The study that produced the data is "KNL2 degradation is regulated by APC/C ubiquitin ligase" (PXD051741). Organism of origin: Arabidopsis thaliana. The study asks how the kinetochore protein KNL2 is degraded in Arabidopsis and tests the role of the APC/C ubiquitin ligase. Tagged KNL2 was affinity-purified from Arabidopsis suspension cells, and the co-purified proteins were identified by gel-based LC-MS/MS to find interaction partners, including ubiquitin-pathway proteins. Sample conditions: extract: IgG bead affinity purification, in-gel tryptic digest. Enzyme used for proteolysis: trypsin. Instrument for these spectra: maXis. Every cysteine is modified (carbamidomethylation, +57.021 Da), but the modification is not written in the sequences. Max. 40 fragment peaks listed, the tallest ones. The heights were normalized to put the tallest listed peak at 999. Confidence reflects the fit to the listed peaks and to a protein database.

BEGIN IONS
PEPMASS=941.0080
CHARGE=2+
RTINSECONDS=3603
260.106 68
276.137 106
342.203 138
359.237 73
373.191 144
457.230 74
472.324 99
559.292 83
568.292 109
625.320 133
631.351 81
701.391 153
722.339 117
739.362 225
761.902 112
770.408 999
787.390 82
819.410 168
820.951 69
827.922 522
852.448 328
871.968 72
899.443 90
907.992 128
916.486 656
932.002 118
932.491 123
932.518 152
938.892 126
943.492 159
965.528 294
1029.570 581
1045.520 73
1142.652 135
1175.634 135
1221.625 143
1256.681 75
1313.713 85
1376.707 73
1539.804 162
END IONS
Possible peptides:
1. LLDPEGNLINTNDLLAR | 0.99
Modifications: none | Molecular formula: C81H137N23O28 | Theoretical neutral mass: 1880.0003 Da | Mass error: +0.6 ppm | Bonds covered: 10 of 16 | Measured neutral mass: 1880.001 Da
Fragment annotation: y(14) 2+ 770.408, y(8) 916.486, y(9) 1029.570, y(15) 2+ 827.922, b(8) 852.448, b(9) 965.528, b(7) 739.362, y(15)-NH3 2+ 819.410, y(14) 1539.804, y(6) 701.391, b(3) 342.203, y(10) 1142.652, b(6) 625.320, precursor-NH3 2+ 932.491, precursor-H2O 2+ 932.002, b(7)-NH3 722.339, y(14)-NH3 2+ 761.902, b(5) 568.292, y(4) 472.324, y(8)-NH3 899.443, y(12) 1313.713, y(11) 1256.681, y(3) 359.237